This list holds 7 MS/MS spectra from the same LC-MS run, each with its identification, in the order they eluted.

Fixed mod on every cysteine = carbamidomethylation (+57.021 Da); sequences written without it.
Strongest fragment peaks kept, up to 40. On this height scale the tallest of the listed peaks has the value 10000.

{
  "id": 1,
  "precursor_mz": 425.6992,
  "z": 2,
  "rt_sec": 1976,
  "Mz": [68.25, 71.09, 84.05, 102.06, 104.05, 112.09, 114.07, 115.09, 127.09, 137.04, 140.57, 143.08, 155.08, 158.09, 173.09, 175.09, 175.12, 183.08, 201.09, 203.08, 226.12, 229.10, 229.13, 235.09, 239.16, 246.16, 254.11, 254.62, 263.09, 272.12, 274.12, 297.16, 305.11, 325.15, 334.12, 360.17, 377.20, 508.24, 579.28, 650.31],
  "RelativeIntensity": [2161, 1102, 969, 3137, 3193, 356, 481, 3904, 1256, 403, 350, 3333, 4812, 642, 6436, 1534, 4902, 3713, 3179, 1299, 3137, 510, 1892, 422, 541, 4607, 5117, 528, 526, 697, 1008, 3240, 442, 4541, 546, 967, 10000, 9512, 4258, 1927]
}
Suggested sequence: EAAAMMAR - very strong
Precursor error: +0.2 ppm; Explained intensity: 82%; Stretches of unproven order: E1-A2
Fragment matches: imm(E-H2O) at 84.05, a(1) at 102.06, imm(M) at 104.05, imm(R-NH3) at 112.09, int. AA-CO at 115.09, int. AA at 143.08, y(1)-NH3 at 158.09, a(2) at 173.09, int. AM-CO at 175.09, y(1) at 175.12, b(2)-H2O at 183.08, b(2) at 201.09, int. AM at 203.08, y(2)-NH3 at 229.13, int. MM-CO at 235.09, y(2) at 246.16, b(3)-H2O at 254.11, y(4)++ at 254.62, int. MM at 263.09, b(3) at 272.12, int. AAM at 274.12, b(4)-H2O at 325.15, int. AMM at 334.12, y(3)-NH3 at 360.17, y(3) at 377.20, y(4) at 508.24, y(5) at 579.28, y(6) at 650.31

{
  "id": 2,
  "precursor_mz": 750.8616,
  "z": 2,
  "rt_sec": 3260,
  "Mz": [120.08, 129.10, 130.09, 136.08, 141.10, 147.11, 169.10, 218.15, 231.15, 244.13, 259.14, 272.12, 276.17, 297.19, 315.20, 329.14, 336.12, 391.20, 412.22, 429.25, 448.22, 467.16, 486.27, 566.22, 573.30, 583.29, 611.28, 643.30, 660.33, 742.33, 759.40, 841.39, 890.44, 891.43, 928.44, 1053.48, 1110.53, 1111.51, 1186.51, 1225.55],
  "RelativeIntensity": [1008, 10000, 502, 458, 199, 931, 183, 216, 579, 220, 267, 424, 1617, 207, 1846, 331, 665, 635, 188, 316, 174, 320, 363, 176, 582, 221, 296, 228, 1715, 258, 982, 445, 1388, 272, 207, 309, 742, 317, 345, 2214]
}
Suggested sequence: FKDGYMVSSGNPAK - very strong
Precursor error: +0.5 ppm; Explained intensity: 92%; Stretches of unproven order: F1-K2
Fragment matches: imm(F) at 120.08, y(1)-H2O at 129.10, y(1)-NH3 at 130.09, imm(Y) at 136.08, int. PA-CO at 141.10, y(1) at 147.11, int. PA at 169.10, y(2) at 218.15, int. KD at 244.13, b(2)-NH3 at 259.14, b(2) at 276.17, y(3)-H2O at 297.19, y(3) at 315.20, int. DGY at 336.12, b(3) at 391.20, y(4)-NH3 at 412.22, y(4) at 429.25, b(4) at 448.22, int. DGYM at 467.16, y(5) at 486.27, y(6) at 573.30, a(5) at 583.29, b(5) at 611.28, y(7)-NH3 at 643.30, y(7) at 660.33, b(6) at 742.33, y(8) at 759.40, b(7) at 841.39, y(9) at 890.44, y(11) at 1110.53, b(11) at 1186.51, y(12) at 1225.55

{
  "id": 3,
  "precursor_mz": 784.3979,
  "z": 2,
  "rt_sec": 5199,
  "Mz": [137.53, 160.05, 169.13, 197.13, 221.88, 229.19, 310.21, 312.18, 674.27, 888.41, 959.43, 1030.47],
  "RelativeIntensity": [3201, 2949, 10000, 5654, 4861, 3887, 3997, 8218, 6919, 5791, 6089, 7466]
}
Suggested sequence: EVPVLAATLSCDHR - strong
Precursor error: -0.8 ppm; Explained intensity: 70%; Stretches of unproven order: E1-L5, A7-L9, S10-D12, H13-R14
Fragment matches: int. VP-CO at 169.13, int. VP at 197.13, int. PVL at 310.21, y(2) at 312.18, y(5) at 674.27, y(8) at 959.43, y(9) at 1030.47

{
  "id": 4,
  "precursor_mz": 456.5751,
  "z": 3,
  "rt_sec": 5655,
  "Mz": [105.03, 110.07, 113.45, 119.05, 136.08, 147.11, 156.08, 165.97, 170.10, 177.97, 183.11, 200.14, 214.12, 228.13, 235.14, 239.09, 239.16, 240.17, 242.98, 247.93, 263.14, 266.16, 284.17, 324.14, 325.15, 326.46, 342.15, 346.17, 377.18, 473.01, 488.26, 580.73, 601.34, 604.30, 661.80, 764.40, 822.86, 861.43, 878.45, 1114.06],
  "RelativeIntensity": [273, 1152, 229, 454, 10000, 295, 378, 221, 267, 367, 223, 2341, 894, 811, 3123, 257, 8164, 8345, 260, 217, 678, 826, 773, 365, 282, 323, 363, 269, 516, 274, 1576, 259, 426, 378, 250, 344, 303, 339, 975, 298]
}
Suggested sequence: YVNINYLGFHK - very strong
Precursor error: +0.1 ppm; Explained intensity: 54%; Stretches of unproven order: Y1-V2, G8-F9
Fragment matches: imm(H) at 110.07, imm(Y) at 136.08, y(1) at 147.11, int. NI-CO at 200.14, int. VN at 214.12, int. NI at 228.13, a(2) at 235.14, b(2) at 263.14, y(2)-H2O at 266.16, y(2) at 284.17, int. GFH at 342.15, b(3) at 377.18, y(4) at 488.26, y(5) at 601.34, b(5) at 604.30, y(6) at 764.40, y(7)-NH3 at 861.43, y(7) at 878.45

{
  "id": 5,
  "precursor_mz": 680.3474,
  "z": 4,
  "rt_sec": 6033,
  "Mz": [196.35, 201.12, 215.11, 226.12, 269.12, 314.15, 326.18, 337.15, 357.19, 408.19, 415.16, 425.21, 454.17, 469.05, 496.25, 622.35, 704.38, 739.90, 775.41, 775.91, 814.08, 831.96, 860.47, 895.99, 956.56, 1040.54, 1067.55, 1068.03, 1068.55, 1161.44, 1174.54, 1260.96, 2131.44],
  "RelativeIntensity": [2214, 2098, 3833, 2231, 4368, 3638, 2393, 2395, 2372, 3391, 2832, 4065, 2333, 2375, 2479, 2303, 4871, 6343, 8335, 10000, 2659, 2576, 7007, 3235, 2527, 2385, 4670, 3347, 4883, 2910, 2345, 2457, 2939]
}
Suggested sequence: SLGGGAAAGGGGDAGLAAAQHDAVAAAELRR - strong
Precursor error: +0.4 ppm; Explained intensity: 49%; Stretches of unproven order: S1-L2, G3-A8, G9-D13, A19-D22, A23-R31
Fragment matches: b(2) at 201.12, b(6)-H2O at 425.21, b(7)-H2O at 496.25, y(13)++ at 704.38, y(14)++ at 739.90, y(15)++ at 775.41, y(15)++ isotope at 775.91, y(16)++ at 831.96, y(17)++ at 860.47, y(18)++ at 895.99, y(9) at 956.56, y(23)++ at 1067.55

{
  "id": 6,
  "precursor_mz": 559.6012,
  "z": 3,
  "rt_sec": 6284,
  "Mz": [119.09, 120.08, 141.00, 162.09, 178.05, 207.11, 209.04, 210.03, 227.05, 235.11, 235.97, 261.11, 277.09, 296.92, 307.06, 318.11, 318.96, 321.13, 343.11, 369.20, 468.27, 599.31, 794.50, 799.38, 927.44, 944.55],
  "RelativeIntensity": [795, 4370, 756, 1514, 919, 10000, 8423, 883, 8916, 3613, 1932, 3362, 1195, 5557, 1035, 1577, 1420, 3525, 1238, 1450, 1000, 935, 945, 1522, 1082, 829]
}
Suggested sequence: SFVGMEVQEAMVGHR - strong
Precursor error: +0.4 ppm; Explained intensity: 37%; Stretches of unproven order: S1-F2, V3-V7, E9-A10, G13-R15
Fragment matches: imm(F) at 120.08, a(2) at 207.11, b(2) at 235.11, int. GME at 318.11, y(3) at 369.20, y(4) at 468.27, y(5) at 599.31, y(7) at 799.38, y(8) at 927.44

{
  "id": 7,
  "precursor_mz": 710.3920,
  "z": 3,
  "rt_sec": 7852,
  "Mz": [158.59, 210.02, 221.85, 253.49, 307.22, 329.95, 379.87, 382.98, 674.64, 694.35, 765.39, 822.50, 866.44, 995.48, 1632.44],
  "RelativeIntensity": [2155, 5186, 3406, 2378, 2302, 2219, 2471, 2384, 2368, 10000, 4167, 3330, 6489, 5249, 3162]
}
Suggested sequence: EKVLAPLALAGAETAYDVAAR - strong
Precursor error: +0.6 ppm; Explained intensity: 45%; Stretches of unproven order: E1-A12, Y16-R21
Fragment matches: y(6) at 694.35, y(7) at 765.39, y(8) at 866.44, y(9) at 995.48

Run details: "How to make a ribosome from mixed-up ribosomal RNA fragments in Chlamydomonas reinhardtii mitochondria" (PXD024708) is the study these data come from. Source organism: Chlamydomonas reinhardtii. The digesting enzyme was trypsin. Spectra from Q Exactive.